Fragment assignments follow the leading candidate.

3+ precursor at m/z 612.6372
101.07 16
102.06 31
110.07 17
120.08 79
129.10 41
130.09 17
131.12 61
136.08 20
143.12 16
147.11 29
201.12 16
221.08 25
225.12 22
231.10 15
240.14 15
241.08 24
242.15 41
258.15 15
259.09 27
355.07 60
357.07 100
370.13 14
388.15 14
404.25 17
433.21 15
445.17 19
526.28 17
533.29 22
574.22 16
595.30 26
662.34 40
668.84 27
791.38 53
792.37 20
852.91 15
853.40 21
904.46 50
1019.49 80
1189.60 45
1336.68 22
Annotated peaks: 147.11 [y_1 +K]; 404.25 [y_3 +KE]; 533.29 [y_4 +E]; 662.34 [y_5 +E]; 791.38 [y_6 +E]; 904.46 [y_7 +L]; 1019.49 [y_8 +D]; 1189.60 [y_10 +GL]; 595.30 [y_10++]; 1336.68 [y_11 +F]; 668.84 [y_11++]; 242.15 [b_2 +IQ]; 129.10 [y_1-H2O]; 130.09 [y_1-NH3]; 258.15 [y_2-H2O]; 852.91 [y_14-H2O++]; 853.40 [y_14-NH3++]; 225.12 [b_2-NH3]; 231.10 [EE-CO internal]; 241.08 [EE-H2O internal]; 259.09 [EE internal]; 433.21 [FGLD internal]; 101.07 [immonium Q]; 102.06 [immonium E]; 120.08 [immonium F]
Ranking:
1. IQEEFGLDLEEEKEK [very high, 99%]
Theoretical neutral mass: 1834.8836 Da
Bonds covered: 10 of 14
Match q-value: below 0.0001
Taxon: Saccharomyces cerevisiae
Measured neutral mass: 1834.890 Da

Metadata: This one is from Saccharomyces cerevisiae. The protein sample was treated with trypsin for digestion. Fragmentation type: HCD.